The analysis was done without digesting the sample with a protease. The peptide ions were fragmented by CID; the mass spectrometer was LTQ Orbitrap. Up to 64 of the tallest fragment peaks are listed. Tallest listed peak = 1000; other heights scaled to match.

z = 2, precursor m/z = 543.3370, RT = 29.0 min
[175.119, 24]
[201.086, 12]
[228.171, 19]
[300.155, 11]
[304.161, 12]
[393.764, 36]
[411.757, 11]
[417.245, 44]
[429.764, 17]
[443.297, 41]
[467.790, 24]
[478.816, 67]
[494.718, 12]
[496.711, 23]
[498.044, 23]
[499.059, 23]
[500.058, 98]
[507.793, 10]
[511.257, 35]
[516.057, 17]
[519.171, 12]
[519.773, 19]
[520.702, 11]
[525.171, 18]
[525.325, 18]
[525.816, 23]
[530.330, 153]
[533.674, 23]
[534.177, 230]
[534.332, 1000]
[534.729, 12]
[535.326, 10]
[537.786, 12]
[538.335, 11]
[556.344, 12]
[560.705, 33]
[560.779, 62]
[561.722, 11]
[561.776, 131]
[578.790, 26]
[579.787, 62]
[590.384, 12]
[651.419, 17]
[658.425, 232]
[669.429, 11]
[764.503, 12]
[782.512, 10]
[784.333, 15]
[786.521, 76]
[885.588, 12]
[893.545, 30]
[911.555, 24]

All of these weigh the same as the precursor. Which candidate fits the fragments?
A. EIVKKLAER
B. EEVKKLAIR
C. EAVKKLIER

EAVKKLIER, option C. Ion matches (b and y): 5 for A, 3 for B and 16 for C.

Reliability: almost certain, 99%
Annotation:
y1 175.119
b2 201.086
internal-VK 228.171
b3 300.155
y2 304.161
y6²⁺ 393.764
y3 417.245
y7²⁺ 443.297
y8²⁺ 478.816
y4 530.330
precursor-H2O²⁺ 534.332
b5-H2O 538.335
b5 556.344
b6-H2O 651.419
y5 658.425
b6 669.429
b7-H2O 764.503
b7 782.512
y6 786.521
y7 885.588
b8-H2O 893.545
b8 911.555